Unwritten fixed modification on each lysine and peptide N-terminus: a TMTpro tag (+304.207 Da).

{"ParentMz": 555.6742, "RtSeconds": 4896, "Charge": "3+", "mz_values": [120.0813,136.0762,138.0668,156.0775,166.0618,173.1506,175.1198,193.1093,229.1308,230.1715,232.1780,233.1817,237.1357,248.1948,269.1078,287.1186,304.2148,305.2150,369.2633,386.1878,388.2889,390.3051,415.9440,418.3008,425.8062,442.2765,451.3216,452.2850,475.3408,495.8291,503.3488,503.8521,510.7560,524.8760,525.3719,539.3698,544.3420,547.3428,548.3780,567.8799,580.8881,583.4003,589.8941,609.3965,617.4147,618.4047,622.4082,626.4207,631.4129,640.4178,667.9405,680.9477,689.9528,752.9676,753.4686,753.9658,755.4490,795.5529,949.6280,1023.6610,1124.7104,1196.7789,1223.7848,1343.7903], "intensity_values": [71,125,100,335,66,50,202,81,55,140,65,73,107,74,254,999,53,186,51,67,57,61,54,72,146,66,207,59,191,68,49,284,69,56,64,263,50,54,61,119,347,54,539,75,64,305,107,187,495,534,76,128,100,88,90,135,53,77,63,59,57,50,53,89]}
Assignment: KLVGATTVHM, 0.99
Calculated monoisotopic mass: 1663.9940 Da | Share of listed intensity explained: 52% | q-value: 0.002 | Organism: Mus musculus | Precursor neutral mass: 1664.001 Da
What each peak is: y2 = 287.1186 | b6²⁺ = 589.8941 | b7²⁺ = 640.4178 | b7-H2O²⁺ = 631.4129 | b6-H2O²⁺ = 580.8881 | b4²⁺ = 503.8521 | b5²⁺ = 539.3698 | y2-H2O = 269.1078 | b3²⁺ = 475.3408 | cleaved tag = 305.2150 | b2²⁺ = 425.8062 | b8-H2O²⁺ = 680.9477 | internal VH = 237.1357 | b8²⁺ = 689.9528 | y3 = 386.1878 | b1²⁺ = 369.2633

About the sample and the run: The analysed material came from Mus musculus. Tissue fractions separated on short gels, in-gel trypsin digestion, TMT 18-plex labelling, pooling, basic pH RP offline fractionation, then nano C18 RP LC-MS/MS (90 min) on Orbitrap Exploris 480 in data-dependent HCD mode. Conditions of this sample: run type: fraction series; material: cerebellum; fraction: 30. Proteins were subjected to digestion with trypsin. The mass spectrometer used was Orbitrap Exploris 480, with HCD as the fragmentation method.